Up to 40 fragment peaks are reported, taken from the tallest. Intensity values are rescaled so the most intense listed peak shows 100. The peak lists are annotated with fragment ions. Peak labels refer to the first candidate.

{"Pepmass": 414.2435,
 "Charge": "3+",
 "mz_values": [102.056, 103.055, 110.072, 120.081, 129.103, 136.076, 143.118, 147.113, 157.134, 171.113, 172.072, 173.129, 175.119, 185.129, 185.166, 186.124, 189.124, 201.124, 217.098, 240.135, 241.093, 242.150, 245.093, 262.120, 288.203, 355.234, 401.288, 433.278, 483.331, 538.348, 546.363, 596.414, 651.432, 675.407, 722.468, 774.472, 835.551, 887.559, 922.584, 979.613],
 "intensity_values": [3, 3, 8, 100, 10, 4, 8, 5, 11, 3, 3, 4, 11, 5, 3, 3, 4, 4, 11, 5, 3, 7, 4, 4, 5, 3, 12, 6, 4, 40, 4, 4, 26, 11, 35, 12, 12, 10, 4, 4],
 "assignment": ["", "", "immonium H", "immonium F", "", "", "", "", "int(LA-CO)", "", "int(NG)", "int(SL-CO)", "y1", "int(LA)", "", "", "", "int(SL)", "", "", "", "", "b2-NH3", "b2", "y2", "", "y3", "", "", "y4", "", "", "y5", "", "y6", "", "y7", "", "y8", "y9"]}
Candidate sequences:
* FNGSLALHLLR, very high, 99%
Modified residues: none; Elemental formula: C57H93N17O14; Error: -0.1 ppm; Bonds covered: 9 of 10; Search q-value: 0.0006; Protein's organism: Trypanosoma brucei; Residues whose order the peaks leave open: F1-N2

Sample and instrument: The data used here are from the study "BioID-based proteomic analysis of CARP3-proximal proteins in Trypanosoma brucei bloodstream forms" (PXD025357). Biological source: Trypanosoma brucei. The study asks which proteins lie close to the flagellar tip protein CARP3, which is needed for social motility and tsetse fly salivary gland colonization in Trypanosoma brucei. Experimental condition: material: cells; time: bloodstream form. Enzymatic digestion was performed using trypsin. Run on Q Exactive. Peaks come from MaxQuant's processed lists, in which most multiply charged fragments are given as 1+.